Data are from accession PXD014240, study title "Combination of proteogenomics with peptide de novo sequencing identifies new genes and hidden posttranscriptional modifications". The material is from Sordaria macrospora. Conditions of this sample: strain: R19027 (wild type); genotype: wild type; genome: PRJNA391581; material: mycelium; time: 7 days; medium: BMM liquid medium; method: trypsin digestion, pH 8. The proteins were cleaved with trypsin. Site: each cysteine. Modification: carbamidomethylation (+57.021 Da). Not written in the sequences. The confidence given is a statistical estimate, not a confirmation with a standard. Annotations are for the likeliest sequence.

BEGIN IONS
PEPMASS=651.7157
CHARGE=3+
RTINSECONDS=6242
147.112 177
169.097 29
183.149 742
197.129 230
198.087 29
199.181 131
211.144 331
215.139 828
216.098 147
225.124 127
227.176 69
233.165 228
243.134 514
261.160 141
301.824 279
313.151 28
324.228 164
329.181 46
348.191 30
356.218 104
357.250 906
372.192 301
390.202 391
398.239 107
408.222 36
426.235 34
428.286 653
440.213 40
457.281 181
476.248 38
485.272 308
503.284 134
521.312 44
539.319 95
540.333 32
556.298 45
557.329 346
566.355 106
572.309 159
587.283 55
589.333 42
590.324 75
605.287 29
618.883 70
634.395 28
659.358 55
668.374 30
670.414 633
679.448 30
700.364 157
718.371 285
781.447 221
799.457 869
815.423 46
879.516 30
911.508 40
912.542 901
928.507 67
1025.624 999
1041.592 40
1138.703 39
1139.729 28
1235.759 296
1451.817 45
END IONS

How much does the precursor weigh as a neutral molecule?
Applying (m/z − 1.00728) × 3 yields 1952.125 Da.

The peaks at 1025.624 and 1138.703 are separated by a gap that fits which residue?
Between the peaks lies a gap of 113.079, matching leucine or isoleucine (L/I), for which the residue mass is 113.084.

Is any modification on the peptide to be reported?
No.

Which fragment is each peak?
147.11 -> y1, 357.25 -> y3, 428.29 -> y4, 557.33 -> y5, 670.41 -> y6, 799.46 -> y7, 912.54 -> y8, 1025.62 -> y9, 1138.70 -> y10, 1235.76 -> y11, 243.13 -> b2, 390.20 -> b3, 503.28 -> b4, 590.32 -> b5, 718.37 -> b6, 815.42 -> b7, 928.51 -> b8, 1041.59 -> b9, 539.32 -> y5-H2O, 781.45 -> y7-H2O, 225.12 -> b2-H2O, 372.19 -> b3-H2O, 485.27 -> b4-H2O, 572.31 -> b5-H2O, 700.36 -> b6-H2O, 215.14 -> a2, 169.10 -> int. AP, 183.15 -> int. PI-CO, 198.09 -> int. SQ-H2O, 199.18 -> int. IL-CO, 211.14 -> int. PI, 216.10 -> int. SQ, 227.18 -> int. IL, 233.17 -> int. IF-CO, 261.16 -> int. IF, 313.15 -> int. SQP, 324.23 -> int. PIL, 329.18 -> int. ISQ, 348.19 -> int. FIS, 356.22 -> int. LLE, 426.24 -> int. ISQP, 476.25 -> int. FISQ, 566.36 -> int. PILLE

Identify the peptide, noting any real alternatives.
EIFISQPILLELEAPIK
How sure: 99%

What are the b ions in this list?
b2, b3, b4, b5, b6, b7, b8 and b9.

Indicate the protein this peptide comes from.
Serine/threonine-protein phosphatase (SMACR_00134, A0A8S8ZSG0), residues 44 to 60.